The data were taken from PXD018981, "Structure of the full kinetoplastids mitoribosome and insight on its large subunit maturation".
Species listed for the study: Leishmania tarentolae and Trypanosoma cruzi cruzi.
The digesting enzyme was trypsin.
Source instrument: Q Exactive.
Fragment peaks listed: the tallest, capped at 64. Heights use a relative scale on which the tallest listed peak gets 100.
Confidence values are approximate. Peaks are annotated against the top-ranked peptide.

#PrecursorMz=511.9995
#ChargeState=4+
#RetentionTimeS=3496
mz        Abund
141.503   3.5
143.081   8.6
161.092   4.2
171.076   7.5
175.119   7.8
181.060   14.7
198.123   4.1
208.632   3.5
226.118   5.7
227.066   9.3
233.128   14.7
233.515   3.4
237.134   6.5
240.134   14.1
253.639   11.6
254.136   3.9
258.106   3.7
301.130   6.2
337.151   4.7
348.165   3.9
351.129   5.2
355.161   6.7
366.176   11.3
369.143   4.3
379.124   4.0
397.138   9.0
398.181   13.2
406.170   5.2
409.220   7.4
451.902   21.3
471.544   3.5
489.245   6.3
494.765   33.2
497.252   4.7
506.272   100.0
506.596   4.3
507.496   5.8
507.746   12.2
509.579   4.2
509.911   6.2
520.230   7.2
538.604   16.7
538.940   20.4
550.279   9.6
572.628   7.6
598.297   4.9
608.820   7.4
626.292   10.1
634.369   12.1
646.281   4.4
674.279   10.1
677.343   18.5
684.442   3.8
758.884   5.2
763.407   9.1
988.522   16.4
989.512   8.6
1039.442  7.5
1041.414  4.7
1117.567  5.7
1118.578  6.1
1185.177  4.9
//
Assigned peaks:
* 175.119 = y1 +R
* 409.220 = y3 +AY
* 506.272 = y4 +P
* 253.639 = y4^2
* 634.369 = y5 +K
* 763.407 = y6 +E
* 988.522 = y8 +PQ
* 494.765 = y8^2
* 1117.567 = y9 +E
* 608.820 = y10^2 +V
* 677.343 = y11^2 +H
* 451.902 = y11^3
* 758.884 = y12^2 +Y
* 538.604 = y13^3 +P
* 489.245 = y4-NH3
* 550.279 = y9-H2O^2
* 227.066 = b2-NH3
* 674.279 = b6-H2O
* 406.170 = b7-H2O^2
* 1039.442 = b9-H2O
* 520.230 = b9-H2O^2
* 507.496 = p-H2O^4
* 507.746 = p-NH3^4
* 198.123 = int. PQ-CO
* 226.118 = int. PQ
* 237.134 = int. HV
* 258.106 = int. QE
* 301.130 = int. YH
* 337.151 = int. EPQ-H2O
* 348.165 = int. HVE-H2O
* 355.161 = int. EPQ
* 366.176 = int. HVE
* 398.181 = int. PYH
* 497.252 = int. PYHV
* 626.292 = int. PYHVE
* 538.940 = y13^3+i
* 1118.578 = y9+i
Peptide: QDSTPYHVEPQEKPAYR
Match probability: 0.99
Other candidates: none found
Theoretical neutral mass: 2043.9650 Da
Mass error: +1.9 ppm
Explained intensity: 74%
Cleavages seen: 11 of 16
Order not fixed by the main ion series: Q1-T4, P10-Q11, A15-Y16